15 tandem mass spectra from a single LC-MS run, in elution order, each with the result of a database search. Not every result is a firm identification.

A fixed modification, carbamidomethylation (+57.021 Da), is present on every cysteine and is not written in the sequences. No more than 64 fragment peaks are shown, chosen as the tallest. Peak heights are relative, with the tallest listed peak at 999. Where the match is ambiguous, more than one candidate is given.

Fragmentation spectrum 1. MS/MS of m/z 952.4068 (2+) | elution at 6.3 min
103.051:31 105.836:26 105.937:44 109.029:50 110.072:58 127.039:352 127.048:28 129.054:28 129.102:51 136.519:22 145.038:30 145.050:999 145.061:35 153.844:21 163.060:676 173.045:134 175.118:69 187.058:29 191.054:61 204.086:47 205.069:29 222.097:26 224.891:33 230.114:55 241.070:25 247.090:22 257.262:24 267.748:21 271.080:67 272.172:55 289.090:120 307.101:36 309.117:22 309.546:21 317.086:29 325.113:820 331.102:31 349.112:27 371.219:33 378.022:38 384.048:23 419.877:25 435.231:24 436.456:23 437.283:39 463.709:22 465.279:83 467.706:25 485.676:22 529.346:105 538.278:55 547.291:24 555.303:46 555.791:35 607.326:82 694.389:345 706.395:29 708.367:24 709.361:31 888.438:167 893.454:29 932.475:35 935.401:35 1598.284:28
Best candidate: none found

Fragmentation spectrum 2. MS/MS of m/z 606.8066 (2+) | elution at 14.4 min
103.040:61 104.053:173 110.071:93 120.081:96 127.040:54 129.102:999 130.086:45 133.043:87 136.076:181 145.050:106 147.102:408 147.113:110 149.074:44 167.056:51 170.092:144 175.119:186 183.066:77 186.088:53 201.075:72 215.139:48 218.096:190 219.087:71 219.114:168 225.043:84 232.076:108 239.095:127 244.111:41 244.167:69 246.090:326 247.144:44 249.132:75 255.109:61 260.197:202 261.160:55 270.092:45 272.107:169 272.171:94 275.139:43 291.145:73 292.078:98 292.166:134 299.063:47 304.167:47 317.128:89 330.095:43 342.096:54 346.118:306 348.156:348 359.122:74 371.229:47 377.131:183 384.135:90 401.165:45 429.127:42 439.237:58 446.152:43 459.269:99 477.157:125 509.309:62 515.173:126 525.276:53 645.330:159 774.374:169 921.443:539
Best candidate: YKFEGEAAAAR
P(correct): 95%
Error: +4.3 ppm
Protein: Cilia- and flagella-associated protein 43 (CHLRE_08g374700v5, A0A2K3DHL8)
Order not fixed by the main ion series: G5-E6
Annotation: 120.081 (imm F); 136.076 (imm Y); 175.119 (y1); 275.139 (b2-NH3); 292.166 (b2); 439.237 (b3); 459.269 (y5); 525.276 (y10^2); 645.330 (y7); 774.374 (y8); 921.443 (y9)

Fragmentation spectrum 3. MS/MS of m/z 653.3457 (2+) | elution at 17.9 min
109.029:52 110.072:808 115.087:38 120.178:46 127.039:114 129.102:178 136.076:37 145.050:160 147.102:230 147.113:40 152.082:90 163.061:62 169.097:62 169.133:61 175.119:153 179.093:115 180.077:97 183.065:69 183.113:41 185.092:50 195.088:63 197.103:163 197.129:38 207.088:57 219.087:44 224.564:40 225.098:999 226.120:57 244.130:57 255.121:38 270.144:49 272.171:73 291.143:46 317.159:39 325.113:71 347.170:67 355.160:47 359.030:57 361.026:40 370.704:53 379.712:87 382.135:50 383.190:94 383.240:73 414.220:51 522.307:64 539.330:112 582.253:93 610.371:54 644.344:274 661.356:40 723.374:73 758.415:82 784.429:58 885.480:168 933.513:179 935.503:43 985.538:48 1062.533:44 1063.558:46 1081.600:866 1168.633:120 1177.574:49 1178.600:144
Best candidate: HSPVTSSAPGPLR
P(correct): 75%
Annotation: 110.072 (imm H); 169.097 (internal-AP); 169.133 (internal-PV-CO); 175.119 (y1); 185.092 (internal-SP); 197.103 (a2); 197.129 (internal-PV); 207.088 (b2-H2O); 225.098 (b2); 226.120 (internal-APG); 522.307 (y5-NH3); 539.330 (y5); 610.371 (y6); 644.344 (parent-H2O^2); 784.429 (y8); 885.480 (y9); 1081.600 (y11); 1168.633 (y12)

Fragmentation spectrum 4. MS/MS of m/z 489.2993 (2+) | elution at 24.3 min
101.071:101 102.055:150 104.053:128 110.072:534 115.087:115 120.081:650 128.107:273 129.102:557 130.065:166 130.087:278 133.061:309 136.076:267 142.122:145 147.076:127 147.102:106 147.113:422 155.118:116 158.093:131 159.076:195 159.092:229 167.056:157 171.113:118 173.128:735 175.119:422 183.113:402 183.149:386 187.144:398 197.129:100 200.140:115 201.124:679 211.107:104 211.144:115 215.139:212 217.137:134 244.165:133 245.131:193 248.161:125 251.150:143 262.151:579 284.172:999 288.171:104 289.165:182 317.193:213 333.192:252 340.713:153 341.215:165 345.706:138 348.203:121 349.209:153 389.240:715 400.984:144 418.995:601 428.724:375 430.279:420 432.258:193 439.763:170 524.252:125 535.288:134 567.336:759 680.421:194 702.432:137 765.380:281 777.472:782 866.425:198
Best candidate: ISPLHLAAR
P(correct): 95%
Error: +2.3 ppm
Protein: Uncharacterized protein (CHLRE_07g351800v5, A8IU95)
Order not fixed by the main ion series: I1-S2
Annotation: 110.072 (imm H); 158.093 (y1-NH3); 173.128 (a2); 175.119 (y1); 183.113 (b2-H2O); 201.124 (b2); 284.172 (y5^2); 317.193 (y3); 340.713 (y6^2); 348.203 (internal-PLH); 389.240 (y7^2); 430.279 (y4); 567.336 (y5); 680.421 (y6); 777.472 (y7)

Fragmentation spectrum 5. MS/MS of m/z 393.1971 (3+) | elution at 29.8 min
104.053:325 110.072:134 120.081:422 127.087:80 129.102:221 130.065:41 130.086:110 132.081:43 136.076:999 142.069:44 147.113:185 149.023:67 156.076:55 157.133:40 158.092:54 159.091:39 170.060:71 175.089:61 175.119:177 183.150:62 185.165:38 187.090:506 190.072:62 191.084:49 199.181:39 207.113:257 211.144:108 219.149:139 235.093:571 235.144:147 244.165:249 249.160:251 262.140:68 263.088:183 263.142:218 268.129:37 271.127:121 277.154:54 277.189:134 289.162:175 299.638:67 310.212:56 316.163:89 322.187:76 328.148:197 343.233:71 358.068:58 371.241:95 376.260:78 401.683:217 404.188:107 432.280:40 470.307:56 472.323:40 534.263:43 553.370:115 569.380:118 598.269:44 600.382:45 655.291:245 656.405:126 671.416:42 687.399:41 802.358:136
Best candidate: not identified

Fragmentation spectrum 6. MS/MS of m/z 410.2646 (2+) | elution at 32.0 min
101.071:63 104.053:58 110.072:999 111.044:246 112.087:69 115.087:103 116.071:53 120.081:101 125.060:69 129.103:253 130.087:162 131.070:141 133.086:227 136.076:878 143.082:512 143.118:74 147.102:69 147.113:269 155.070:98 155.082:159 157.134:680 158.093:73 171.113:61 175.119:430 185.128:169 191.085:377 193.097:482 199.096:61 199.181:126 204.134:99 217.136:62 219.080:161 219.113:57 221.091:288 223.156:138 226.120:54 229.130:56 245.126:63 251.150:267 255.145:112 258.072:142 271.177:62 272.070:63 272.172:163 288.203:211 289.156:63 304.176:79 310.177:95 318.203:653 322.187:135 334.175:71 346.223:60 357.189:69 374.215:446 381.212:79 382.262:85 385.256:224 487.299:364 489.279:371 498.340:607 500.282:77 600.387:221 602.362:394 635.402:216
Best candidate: ALHLLPR
P(correct): 70%
Annotation: 110.072 (imm H); 112.087 (imm R-NH3); 157.134 (a2); 158.093 (y1-NH3); 175.119 (y1); 185.128 (b2); 255.145 (y2-NH3); 272.172 (y2); 304.176 (b3-H2O); 318.203 (y5^2); 322.187 (b3); 385.256 (y3); 498.340 (y4); 635.402 (y5)
Probably co-isolated: GYLLGAAR (2+), giving 221.091 (b2); 334.175 (b3); 374.215 (y4); 487.299 (y5); 600.387 (y6)

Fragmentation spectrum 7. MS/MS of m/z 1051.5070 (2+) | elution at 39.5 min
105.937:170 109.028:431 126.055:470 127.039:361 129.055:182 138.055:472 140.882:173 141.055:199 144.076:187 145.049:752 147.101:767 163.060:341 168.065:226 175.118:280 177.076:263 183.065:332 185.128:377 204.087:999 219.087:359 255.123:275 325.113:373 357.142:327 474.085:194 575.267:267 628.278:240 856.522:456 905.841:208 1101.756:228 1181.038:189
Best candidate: no peptide assigned

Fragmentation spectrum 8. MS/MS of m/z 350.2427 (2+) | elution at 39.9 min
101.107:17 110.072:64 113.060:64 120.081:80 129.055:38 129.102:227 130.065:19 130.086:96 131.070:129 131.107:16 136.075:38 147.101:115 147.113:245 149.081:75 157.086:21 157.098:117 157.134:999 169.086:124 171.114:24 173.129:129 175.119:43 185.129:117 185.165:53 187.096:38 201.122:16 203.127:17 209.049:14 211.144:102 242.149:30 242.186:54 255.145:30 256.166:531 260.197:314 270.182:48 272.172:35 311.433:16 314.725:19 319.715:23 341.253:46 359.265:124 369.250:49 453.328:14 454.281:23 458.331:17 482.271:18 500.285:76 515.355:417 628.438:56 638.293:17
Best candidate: ALGVVLK
P(correct): 90%
Error: +2.5 ppm
Protein: Uncharacterized protein (CHLRE_02g108450v5, A8I3Q0)
Order not fixed by the main ion series: none
Annotation: 101.107 (imm K); 129.102 (y1-H2O); 130.086 (y1-NH3); 147.113 (y1); 157.098 (internal-GV); 157.134 (a2); 171.114 (internal-LG); 185.129 (b2); 242.149 (b3); 242.186 (y2-H2O); 256.166 (internal-GVV); 260.197 (y2); 270.182 (internal-LGV); 314.725 (y6^2); 341.253 (y3-H2O); 359.265 (y3); 369.250 (internal-LGVV); 458.331 (y4); 515.355 (y5); 628.438 (y6)

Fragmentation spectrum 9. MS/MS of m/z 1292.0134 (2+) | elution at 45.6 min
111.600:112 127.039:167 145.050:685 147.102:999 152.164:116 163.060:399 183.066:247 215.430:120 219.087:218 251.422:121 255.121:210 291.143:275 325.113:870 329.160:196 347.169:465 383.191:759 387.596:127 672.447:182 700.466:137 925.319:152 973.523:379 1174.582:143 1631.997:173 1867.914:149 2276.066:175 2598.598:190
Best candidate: unknown

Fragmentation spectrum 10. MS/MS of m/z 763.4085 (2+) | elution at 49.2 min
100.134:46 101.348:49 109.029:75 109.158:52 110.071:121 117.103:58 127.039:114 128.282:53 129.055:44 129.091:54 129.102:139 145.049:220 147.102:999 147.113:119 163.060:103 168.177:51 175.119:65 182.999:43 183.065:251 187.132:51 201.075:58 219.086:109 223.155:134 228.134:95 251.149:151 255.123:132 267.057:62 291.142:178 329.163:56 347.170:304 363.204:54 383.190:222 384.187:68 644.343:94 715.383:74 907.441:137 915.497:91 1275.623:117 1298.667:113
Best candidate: VQPSAQSLAAGGAGVGR
P(correct): 85%
Error: +1.0 ppm
Protein: Protein kinase domain-containing protein (CHLRE_06g251050v5, A0A2K3DLY4)
Order not fixed by the main ion series: V1-Q2, P3-Q6, S7-L8, A10-G16
Annotation: 175.119 (y1); 228.134 (b2); 644.343 (y8); 715.383 (y9); 915.497 (y11); 1298.667 (y15)

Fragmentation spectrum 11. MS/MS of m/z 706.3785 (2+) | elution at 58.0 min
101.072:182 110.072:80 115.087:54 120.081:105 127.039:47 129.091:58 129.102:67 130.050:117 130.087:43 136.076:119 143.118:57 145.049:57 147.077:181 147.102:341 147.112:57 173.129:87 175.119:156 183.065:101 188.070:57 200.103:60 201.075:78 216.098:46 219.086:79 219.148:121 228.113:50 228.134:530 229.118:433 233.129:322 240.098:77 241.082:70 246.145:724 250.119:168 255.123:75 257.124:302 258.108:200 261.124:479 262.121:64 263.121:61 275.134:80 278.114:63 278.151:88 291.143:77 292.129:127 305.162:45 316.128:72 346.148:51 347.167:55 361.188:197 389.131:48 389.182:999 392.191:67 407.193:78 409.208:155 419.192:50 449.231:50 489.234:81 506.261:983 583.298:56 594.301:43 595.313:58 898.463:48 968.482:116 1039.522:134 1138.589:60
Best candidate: unidentified

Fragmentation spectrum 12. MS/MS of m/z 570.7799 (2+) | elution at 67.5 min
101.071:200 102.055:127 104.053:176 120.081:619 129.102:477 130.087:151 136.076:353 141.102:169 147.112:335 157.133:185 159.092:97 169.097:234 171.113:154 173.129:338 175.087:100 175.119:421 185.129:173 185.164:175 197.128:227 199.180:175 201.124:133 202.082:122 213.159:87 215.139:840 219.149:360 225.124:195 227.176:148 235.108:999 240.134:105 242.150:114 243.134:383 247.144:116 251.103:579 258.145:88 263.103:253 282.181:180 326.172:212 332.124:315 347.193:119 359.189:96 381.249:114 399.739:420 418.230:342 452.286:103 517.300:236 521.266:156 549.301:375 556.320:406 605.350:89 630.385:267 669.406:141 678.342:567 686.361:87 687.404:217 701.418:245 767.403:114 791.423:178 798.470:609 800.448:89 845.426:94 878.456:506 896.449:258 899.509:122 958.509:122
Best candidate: DFSIESSSIR
P(correct): 90%
Error: -0.5 ppm
Protein: Calponin-homology (CH) domain-containing protein (CHLRE_17g704300v5, A0A2K3CP55)
Order not fixed by the main ion series: D1-F2, S6-I9
Annotation: 102.055 (imm E); 120.081 (imm F); 175.119 (y1); 235.108 (a2); 263.103 (b2); 332.124 (b3-H2O); 549.301 (y5); 678.342 (y6); 791.423 (y7); 878.456 (y8)
Probably co-isolated: ELTPALVAAEK (2+), giving 147.112 (y1); 243.134 (b2); 347.193 (y3); 418.230 (y4); 517.300 (y5); 630.385 (y6); 701.418 (y7); 798.470 (y8)

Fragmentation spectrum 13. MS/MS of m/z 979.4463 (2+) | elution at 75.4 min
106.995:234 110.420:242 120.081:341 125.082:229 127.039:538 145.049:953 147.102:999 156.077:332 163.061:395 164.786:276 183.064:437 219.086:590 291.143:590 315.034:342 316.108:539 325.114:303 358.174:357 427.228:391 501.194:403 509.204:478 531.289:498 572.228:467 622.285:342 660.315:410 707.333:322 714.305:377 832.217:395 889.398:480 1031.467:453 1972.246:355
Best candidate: unknown

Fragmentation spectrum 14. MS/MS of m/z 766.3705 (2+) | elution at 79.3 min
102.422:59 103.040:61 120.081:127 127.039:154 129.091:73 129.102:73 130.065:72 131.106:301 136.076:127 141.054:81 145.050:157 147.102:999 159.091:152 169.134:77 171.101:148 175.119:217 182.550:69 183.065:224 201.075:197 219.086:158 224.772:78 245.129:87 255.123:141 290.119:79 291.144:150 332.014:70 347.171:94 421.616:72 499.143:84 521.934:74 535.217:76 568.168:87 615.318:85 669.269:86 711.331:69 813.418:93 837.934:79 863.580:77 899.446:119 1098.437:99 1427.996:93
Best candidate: unassigned

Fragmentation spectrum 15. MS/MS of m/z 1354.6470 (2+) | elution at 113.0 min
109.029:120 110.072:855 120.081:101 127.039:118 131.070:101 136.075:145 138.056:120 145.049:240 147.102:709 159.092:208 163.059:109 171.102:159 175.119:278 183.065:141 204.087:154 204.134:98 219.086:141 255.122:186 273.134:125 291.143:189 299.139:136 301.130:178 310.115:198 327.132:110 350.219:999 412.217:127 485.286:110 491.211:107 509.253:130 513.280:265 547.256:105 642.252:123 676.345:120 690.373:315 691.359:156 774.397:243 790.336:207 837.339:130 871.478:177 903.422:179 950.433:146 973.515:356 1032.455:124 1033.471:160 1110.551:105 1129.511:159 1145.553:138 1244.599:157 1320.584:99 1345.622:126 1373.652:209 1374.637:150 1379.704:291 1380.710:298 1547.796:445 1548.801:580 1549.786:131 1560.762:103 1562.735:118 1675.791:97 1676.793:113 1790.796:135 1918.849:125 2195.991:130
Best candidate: not identified

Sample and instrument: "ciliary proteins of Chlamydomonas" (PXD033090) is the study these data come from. Organism: Chlamydomonas reinhardtii. Sample conditions: strain: 21gr (CC-1690, mt+); genotype: wild type; material: cilia. Enzyme used for proteolysis: trypsin. Acquired on Q Exactive HF with HCD.